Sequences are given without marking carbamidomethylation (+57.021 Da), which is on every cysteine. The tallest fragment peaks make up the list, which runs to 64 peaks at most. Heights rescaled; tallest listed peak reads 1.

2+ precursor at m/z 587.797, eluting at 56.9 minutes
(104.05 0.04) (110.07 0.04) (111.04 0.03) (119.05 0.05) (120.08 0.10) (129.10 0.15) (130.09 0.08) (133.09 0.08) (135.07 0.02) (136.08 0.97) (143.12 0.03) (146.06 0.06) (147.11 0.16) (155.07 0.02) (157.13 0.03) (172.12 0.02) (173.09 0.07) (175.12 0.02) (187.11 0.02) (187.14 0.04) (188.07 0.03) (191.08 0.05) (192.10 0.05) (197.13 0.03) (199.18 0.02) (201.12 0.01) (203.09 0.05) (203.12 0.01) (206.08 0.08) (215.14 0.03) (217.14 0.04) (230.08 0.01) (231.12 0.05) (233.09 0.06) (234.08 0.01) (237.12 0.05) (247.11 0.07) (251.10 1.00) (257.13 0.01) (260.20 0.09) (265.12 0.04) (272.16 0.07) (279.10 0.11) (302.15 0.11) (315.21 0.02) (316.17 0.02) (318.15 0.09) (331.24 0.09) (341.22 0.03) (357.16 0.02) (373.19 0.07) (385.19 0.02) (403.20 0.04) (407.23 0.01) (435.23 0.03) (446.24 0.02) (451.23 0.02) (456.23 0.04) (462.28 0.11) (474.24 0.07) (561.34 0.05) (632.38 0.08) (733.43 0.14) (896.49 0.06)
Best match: DYYTAVMAIK (prob. 99%)
PTMs: none | Formula: C54H83N11O16S | Calculated mass: 1173.5740 Da | Intensity explained: 74% | Bond coverage: 8 of 9 | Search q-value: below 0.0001 | Observed mass: 1173.579 Da
Ion assignments:
| m/z | ion |
|---|---|
| 104.05 | imm(M) |
| 129.10 | y(1)-18 |
| 130.09 | y(1)-17 |
| 136.08 | imm(Y) |
| 147.11 | y(1) |
| 173.09 | TA internal |
| 203.09 | MA internal |
| 203.12 | VM-28 internal |
| 231.12 | VM internal |
| 237.12 | YT-28 internal |
| 247.11 | YT-18 internal |
| 251.10 | a(2) |
| 260.20 | y(2) |
| 265.12 | YT internal |
| 272.16 | TAV internal |
| 279.10 | b(2) |
| 302.15 | AVM internal |
| 316.17 | MAI internal |
| 331.24 | y(3) |
| 373.19 | AVMA internal |
| 403.20 | TAVM internal |
| 435.23 | YTAV internal |
| 462.28 | y(4) |
| 561.34 | y(5) |
| 632.38 | y(6) |
| 733.43 | y(7) |
| 896.49 | y(8) |

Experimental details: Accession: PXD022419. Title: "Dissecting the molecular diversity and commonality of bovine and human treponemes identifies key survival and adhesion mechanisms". The sample: material: cell pellet. The enzyme used for digestion was trypsin. The instrument used was Q Exactive.